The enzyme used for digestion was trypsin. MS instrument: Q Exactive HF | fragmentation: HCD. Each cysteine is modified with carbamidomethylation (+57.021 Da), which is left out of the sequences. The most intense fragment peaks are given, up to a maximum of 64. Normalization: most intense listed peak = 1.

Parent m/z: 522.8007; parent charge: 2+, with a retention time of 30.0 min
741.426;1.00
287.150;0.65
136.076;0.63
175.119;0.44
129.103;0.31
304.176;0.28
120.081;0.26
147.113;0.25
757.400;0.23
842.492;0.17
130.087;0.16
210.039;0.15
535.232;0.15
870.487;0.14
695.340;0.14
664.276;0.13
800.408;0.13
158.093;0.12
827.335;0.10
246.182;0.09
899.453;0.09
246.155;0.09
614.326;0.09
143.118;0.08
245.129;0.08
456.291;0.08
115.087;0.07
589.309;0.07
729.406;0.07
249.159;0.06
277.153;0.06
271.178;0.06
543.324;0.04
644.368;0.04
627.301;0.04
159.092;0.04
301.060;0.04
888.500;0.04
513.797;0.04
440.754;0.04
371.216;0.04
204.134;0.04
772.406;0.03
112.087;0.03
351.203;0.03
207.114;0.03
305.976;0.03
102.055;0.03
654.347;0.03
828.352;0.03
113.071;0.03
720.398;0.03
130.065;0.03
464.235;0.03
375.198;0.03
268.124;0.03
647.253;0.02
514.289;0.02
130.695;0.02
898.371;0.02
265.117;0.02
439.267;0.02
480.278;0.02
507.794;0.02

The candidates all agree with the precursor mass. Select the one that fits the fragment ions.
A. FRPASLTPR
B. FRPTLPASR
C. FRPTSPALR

Option: C; peptide: FRPTSPALR. For the b and y ions, the match counts are 6 for A, 7 for B and 10 for C.

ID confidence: 0.99
Assigned peaks: 175.119 [y1], 456.291 [y4], 543.324 [y5], 644.368 [y6], 741.426 [y7], 371.216 [y7(2+)], 304.176 [b2], 589.309 [b5], 757.400 [b7], 870.487 [b8], 158.093 [y1-NH3], 271.178 [y2-NH3], 439.267 [y4-NH3], 440.754 [y8-NH3(2+)], 287.150 [b2-NH3], 729.406 [a7], 842.492 [a8], 513.797 [p-H2O(2+)], 514.289 [p-NH3(2+)], 112.087 [R-NH3 immonium], 120.081 [F immonium]